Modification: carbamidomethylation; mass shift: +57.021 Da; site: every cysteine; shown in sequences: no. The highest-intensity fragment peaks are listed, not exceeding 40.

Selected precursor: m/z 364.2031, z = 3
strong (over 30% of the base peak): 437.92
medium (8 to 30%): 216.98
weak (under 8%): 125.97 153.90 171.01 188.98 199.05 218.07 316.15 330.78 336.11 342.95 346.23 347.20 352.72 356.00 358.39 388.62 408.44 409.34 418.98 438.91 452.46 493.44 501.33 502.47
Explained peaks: -
Likeliest peptide: no reliable match
Observed mass: 1089.587 Da

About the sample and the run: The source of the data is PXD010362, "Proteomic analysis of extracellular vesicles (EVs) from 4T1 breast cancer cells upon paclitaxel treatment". The sample under study is from Mus musculus. The sample: strain: 4T1; material: extracellular vesicles; treatment: vehicle (cremophor); time: 72 h; medium: EV-depleted medium with 5% FBS. Instrument of acquisition: LTQ Orbitrap Elite. Fragment m/z values are accurate only to about 0.5.